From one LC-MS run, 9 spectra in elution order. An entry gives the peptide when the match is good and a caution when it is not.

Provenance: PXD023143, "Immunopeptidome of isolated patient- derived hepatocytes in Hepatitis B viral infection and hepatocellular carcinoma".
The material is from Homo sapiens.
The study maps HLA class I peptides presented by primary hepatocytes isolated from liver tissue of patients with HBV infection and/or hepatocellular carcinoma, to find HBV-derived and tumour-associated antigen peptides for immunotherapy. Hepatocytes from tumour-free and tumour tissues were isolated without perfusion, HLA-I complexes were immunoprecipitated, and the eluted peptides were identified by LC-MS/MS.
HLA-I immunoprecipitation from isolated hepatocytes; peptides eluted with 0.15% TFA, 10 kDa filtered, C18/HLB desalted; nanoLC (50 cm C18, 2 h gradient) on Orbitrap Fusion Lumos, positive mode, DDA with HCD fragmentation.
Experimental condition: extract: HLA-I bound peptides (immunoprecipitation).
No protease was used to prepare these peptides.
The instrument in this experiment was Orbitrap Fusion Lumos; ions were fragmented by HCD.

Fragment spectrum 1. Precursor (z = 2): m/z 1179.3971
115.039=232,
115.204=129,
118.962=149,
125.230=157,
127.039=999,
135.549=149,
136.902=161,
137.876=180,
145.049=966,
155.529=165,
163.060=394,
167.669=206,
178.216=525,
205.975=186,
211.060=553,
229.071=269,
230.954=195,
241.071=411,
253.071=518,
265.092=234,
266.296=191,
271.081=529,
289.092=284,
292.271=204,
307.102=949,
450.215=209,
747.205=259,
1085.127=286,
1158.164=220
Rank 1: unidentified

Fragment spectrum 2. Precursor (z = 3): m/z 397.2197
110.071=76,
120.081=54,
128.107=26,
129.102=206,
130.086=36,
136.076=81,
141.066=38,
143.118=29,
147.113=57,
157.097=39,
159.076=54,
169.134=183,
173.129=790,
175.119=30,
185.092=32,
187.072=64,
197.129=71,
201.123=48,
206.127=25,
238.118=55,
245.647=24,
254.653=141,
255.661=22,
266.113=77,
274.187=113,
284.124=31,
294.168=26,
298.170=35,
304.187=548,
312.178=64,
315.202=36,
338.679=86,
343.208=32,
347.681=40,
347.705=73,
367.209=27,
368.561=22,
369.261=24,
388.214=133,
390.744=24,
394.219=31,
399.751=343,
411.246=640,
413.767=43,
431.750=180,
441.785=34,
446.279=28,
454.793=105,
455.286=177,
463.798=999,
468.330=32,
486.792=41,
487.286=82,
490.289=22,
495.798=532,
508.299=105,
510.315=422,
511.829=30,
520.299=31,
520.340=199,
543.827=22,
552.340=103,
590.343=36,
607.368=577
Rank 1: GVPTGNGPVRHV
Confidence: 40%
Alternatives: none close
Peak labels:
110.071=76 <H immonium>,
120.081=54 <?>,
128.107=26 <?>,
129.102=206 <a2>,
130.086=36 <?>,
136.076=81 <?>,
141.066=38 <?>,
143.118=29 <?>,
147.113=57 <?>,
157.097=39 <b2>,
159.076=54 <?>,
169.134=183 <?>,
173.129=790 <?>,
175.119=30 <?>,
185.092=32 <?>,
187.072=64 <?>,
197.129=71 <?>,
201.123=48 <?>,
206.127=25 <y3 2+>,
238.118=55 <?>,
245.647=24 <?>,
254.653=141 <?>,
255.661=22 <y4 2+>,
266.113=77 <?>,
274.187=113 <?>,
284.124=31 <?>,
294.168=26 <?>,
298.170=35 <?>,
304.187=548 <y5 2+>,
312.178=64 <?>,
315.202=36 <?>,
338.679=86 <?>,
343.208=32 <?>,
347.681=40 <?>,
347.705=73 <?>,
367.209=27 <?>,
368.561=22 <?>,
369.261=24 <?>,
388.214=133 <?>,
390.744=24 <?>,
394.219=31 <y3-NH3>,
399.751=343 <?>,
411.246=640 <y3>,
413.767=43 <?>,
431.750=180 <?>,
441.785=34 <?>,
446.279=28 <?>,
454.793=105 <?>,
455.286=177 <?>,
463.798=999 <?>,
468.330=32 <?>,
486.792=41 <?>,
487.286=82 <?>,
490.289=22 <PVRH internal>,
495.798=532 <?>,
508.299=105 <?>,
510.315=422 <y4>,
511.829=30 <?>,
520.299=31 <?>,
520.340=199 <?>,
543.827=22 <?>,
552.340=103 <?>,
590.343=36 <y5-NH3>,
607.368=577 <y5>

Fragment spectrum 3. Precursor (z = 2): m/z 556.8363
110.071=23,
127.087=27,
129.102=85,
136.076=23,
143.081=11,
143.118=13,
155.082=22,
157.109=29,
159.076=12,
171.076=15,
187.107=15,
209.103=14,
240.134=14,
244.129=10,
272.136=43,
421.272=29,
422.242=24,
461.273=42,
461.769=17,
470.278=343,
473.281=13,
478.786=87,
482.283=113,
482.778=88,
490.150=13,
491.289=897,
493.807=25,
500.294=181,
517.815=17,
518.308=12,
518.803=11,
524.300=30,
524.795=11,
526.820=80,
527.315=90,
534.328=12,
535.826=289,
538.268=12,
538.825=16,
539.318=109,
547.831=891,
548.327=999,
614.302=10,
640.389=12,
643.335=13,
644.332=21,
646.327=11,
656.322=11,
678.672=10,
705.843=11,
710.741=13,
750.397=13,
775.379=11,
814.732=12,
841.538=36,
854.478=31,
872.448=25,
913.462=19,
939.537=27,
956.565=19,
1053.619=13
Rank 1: RDLVRQGRL
Confidence: 65%
Alternatives: none close
Peak labels:
110.071=23 <?>,
127.087=27 <?>,
129.102=85 <?>,
136.076=23 <?>,
143.081=11 <?>,
143.118=13 <?>,
155.082=22 <?>,
157.109=29 <?>,
159.076=12 <?>,
171.076=15 <?>,
187.107=15 <?>,
209.103=14 <?>,
240.134=14 <?>,
244.129=10 <?>,
272.136=43 <b2>,
421.272=29 <y7 2+>,
422.242=24 <?>,
461.273=42 <?>,
461.769=17 <?>,
470.278=343 <y8-NH3 2+>,
473.281=13 <y4>,
478.786=87 <y8 2+>,
482.283=113 <b8-H2O 2+>,
482.778=88 <b8-NH3 2+>,
490.150=13 <?>,
491.289=897 <b8 2+>,
493.807=25 <?>,
500.294=181 <?>,
517.815=17 <?>,
518.308=12 <?>,
518.803=11 <?>,
524.300=30 <?>,
524.795=11 <?>,
526.820=80 <?>,
527.315=90 <?>,
534.328=12 <?>,
535.826=289 <?>,
538.268=12 <?>,
538.825=16 <?>,
539.318=109 <?>,
547.831=891 <prec-H2O 2+>,
548.327=999 <prec-NH3 2+>,
614.302=10 <?>,
640.389=12 <b5>,
643.335=13 <?>,
644.332=21 <?>,
646.327=11 <?>,
656.322=11 <?>,
678.672=10 <?>,
705.843=11 <?>,
710.741=13 <?>,
750.397=13 <?>,
775.379=11 <?>,
814.732=12 <?>,
841.538=36 <y7>,
854.478=31 <?>,
872.448=25 <?>,
913.462=19 <?>,
939.537=27 <y8-NH3>,
956.565=19 <y8>,
1053.619=13 <?>

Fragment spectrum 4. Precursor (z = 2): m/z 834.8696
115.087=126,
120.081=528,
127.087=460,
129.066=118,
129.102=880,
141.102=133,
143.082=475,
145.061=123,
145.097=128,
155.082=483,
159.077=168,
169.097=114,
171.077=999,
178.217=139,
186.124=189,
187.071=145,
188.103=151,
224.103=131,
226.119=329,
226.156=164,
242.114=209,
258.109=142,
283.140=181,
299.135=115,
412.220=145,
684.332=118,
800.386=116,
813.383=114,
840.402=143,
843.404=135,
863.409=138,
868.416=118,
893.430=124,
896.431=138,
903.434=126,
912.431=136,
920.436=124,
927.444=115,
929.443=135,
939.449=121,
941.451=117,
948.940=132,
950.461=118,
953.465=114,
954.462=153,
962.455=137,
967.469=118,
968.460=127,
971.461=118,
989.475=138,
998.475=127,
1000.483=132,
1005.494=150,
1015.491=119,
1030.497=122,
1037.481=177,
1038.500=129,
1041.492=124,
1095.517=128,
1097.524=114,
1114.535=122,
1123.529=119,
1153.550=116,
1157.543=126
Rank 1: unidentified

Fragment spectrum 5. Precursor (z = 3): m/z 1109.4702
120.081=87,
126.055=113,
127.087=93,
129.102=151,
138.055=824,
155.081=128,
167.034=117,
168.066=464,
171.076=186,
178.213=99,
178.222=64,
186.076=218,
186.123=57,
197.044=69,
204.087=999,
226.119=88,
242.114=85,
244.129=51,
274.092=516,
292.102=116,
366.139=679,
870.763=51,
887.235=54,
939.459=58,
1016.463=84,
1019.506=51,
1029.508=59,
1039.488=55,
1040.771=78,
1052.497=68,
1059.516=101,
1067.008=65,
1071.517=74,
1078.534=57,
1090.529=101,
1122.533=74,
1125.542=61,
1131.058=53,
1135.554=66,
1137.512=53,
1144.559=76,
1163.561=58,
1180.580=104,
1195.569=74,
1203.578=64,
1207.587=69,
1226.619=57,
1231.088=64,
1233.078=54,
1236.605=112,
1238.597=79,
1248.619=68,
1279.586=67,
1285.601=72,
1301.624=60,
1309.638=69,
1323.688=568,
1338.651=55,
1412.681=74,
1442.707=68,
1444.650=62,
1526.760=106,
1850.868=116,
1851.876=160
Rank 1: no peptide assigned

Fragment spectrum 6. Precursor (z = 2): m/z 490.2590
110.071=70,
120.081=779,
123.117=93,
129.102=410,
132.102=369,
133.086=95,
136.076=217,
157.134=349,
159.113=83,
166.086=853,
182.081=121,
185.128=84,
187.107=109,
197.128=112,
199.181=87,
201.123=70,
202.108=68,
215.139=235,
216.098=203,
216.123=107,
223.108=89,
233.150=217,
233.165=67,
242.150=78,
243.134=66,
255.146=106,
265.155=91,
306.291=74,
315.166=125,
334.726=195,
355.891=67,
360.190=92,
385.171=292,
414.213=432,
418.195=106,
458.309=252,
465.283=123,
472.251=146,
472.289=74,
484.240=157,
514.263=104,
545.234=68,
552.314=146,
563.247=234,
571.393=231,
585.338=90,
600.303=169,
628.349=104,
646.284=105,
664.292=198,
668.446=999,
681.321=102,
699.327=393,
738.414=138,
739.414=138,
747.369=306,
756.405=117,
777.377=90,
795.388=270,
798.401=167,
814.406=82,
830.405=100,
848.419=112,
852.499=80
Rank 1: ALKDGDFTL
Confidence: 75%
Alternatives: none close
Peak labels:
110.071=70 <?>,
120.081=779 <F immonium>,
123.117=93 <?>,
129.102=410 <?>,
132.102=369 <y1>,
133.086=95 <?>,
136.076=217 <?>,
157.134=349 <a2>,
159.113=83 <?>,
166.086=853 <?>,
182.081=121 <?>,
185.128=84 <b2>,
187.107=109 <?>,
197.128=112 <?>,
199.181=87 <?>,
201.123=70 <?>,
202.108=68 <?>,
215.139=235 <y2-H2O>,
216.098=203 <?>,
216.123=107 <?>,
223.108=89 <?>,
233.150=217 <y2>,
233.165=67 <?>,
242.150=78 <?>,
243.134=66 <?>,
255.146=106 <?>,
265.155=91 <?>,
306.291=74 <?>,
315.166=125 <?>,
334.726=195 <?>,
355.891=67 <?>,
360.190=92 <?>,
385.171=292 <?>,
414.213=432 <?>,
418.195=106 <?>,
458.309=252 <?>,
465.283=123 <?>,
472.251=146 <?>,
472.289=74 <?>,
484.240=157 <?>,
514.263=104 <?>,
545.234=68 <?>,
552.314=146 <?>,
563.247=234 <?>,
571.393=231 <?>,
585.338=90 <?>,
600.303=169 <b6>,
628.349=104 <?>,
646.284=105 <?>,
664.292=198 <?>,
668.446=999 <?>,
681.321=102 <?>,
699.327=393 <?>,
738.414=138 <?>,
739.414=138 <?>,
747.369=306 <b7>,
756.405=117 <?>,
777.377=90 <y7-H2O>,
795.388=270 <y7>,
798.401=167 <?>,
814.406=82 <?>,
830.405=100 <b8-H2O>,
848.419=112 <b8>,
852.499=80 <?>

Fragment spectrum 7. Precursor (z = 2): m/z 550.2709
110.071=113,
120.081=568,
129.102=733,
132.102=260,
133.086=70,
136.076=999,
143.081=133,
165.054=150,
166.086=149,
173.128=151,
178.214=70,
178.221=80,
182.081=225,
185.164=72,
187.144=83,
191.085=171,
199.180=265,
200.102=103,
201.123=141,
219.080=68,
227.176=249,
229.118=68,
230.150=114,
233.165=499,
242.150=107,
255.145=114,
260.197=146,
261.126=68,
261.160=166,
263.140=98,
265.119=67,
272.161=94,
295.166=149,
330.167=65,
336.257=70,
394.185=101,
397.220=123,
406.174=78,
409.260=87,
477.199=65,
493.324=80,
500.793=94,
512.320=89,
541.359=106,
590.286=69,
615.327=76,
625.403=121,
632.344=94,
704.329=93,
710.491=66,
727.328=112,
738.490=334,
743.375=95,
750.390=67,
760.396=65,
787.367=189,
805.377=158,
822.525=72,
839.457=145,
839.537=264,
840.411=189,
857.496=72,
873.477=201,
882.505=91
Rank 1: M(+15.99)LTDLNTYL
Confidence: 95%
Alternatives: none close
Modifications: oxidation on M1 | Molecular formula: C48H78N10O17S | Source protein: PRKCA-binding protein (PICK1, Q9NRD5) | Taxon: Homo sapiens
Peak labels:
110.071=113 <?>,
120.081=568 <?>,
129.102=733 <?>,
132.102=260 <y1>,
133.086=70 <?>,
136.076=999 <Y immonium>,
143.081=133 <?>,
165.054=150 <?>,
166.086=149 <?>,
173.128=151 <?>,
178.214=70 <?>,
178.221=80 <?>,
182.081=225 <?>,
185.164=72 <?>,
187.144=83 <?>,
191.085=171 <?>,
199.180=265 <?>,
200.102=103 <?>,
201.123=141 <?>,
219.080=68 <?>,
227.176=249 <?>,
229.118=68 <?>,
230.150=114 <?>,
233.165=499 <?>,
242.150=107 <?>,
255.145=114 <?>,
260.197=146 <?>,
261.126=68 <b2>,
261.160=166 <?>,
263.140=98 <?>,
265.119=67 <?>,
272.161=94 <?>,
295.166=149 <y2>,
330.167=65 <LTD internal>,
336.257=70 <?>,
394.185=101 <?>,
397.220=123 <?>,
406.174=78 <?>,
409.260=87 <?>,
477.199=65 <b4>,
493.324=80 <?>,
500.793=94 <?>,
512.320=89 <?>,
541.359=106 <?>,
590.286=69 <b5>,
615.327=76 <?>,
625.403=121 <?>,
632.344=94 <?>,
704.329=93 <b6>,
710.491=66 <?>,
727.328=112 <?>,
738.490=334 <?>,
743.375=95 <?>,
750.390=67 <?>,
760.396=65 <?>,
787.367=189 <b7-H2O>,
805.377=158 <b7>,
822.525=72 <?>,
839.457=145 <?>,
839.537=264 <?>,
840.411=189 <?>,
857.496=72 <?>,
873.477=201 <?>,
882.505=91 <?>
Probably mixed in: ILIQIISHY, charge 2, m/z 550.33; its peaks: y1 = 182.081, b2 = 227.176, y3 = 406.174, y5 = 632.344, y6 = 760.396, y7 = 873.477

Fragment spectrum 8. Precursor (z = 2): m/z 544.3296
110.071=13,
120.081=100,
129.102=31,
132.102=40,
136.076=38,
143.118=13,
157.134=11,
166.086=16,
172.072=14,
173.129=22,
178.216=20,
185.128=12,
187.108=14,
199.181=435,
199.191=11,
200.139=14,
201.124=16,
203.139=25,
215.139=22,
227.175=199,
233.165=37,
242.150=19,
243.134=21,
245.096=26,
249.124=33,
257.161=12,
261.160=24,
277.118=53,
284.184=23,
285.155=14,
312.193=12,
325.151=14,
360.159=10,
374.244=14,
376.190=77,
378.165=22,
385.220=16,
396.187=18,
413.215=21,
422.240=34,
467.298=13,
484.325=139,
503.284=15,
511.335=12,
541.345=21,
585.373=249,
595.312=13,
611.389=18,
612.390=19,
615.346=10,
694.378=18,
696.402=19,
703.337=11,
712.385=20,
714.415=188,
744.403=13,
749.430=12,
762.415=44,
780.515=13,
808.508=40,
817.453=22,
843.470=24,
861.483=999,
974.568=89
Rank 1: not identified

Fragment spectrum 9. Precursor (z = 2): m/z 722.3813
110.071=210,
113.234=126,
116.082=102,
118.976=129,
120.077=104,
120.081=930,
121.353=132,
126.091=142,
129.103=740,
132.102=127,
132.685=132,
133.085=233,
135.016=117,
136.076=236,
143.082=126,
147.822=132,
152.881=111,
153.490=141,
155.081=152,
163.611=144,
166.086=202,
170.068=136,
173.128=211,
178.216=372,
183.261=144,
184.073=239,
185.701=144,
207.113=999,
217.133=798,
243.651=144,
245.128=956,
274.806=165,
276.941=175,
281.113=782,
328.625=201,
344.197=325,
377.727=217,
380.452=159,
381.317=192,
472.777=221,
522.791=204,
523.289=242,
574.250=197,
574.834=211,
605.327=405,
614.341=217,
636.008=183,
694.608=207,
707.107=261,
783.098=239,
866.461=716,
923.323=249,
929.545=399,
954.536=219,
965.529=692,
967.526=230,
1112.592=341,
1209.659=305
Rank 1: SFPFVSKTLGVDF
Confidence: 95%
Alternatives: none close
Modifications: none | Molecular formula: C70H102N14O19 | Source protein: Carbamoyl-phosphate synthase [ammonia], mitochondrial (CPS1, P31327) | Taxon: Homo sapiens
Peak labels:
110.071=210 <?>,
113.234=126 <?>,
116.082=102 <?>,
118.976=129 <?>,
120.077=104 <?>,
120.081=930 <F immonium>,
121.353=132 <?>,
126.091=142 <?>,
129.103=740 <?>,
132.102=127 <?>,
132.685=132 <?>,
133.085=233 <?>,
135.016=117 <?>,
136.076=236 <?>,
143.082=126 <?>,
147.822=132 <?>,
152.881=111 <?>,
153.490=141 <?>,
155.081=152 <?>,
163.611=144 <?>,
166.086=202 <y1>,
170.068=136 <?>,
173.128=211 <?>,
178.216=372 <?>,
183.261=144 <?>,
184.073=239 <?>,
185.701=144 <?>,
207.113=999 <a2>,
217.133=798 <?>,
243.651=144 <?>,
245.128=956 <?>,
274.806=165 <?>,
276.941=175 <?>,
281.113=782 <y2>,
328.625=201 <?>,
344.197=325 <PFV internal>,
377.727=217 <?>,
380.452=159 <?>,
381.317=192 <?>,
472.777=221 <?>,
522.791=204 <?>,
523.289=242 <?>,
574.250=197 <?>,
574.834=211 <?>,
605.327=405 <y11 2+>,
614.341=217 <?>,
636.008=183 <?>,
694.608=207 <?>,
707.107=261 <?>,
783.098=239 <?>,
866.461=716 <y8>,
923.323=249 <?>,
929.545=399 <?>,
954.536=219 <?>,
965.529=692 <y9>,
967.526=230 <?>,
1112.592=341 <y10>,
1209.659=305 <y11>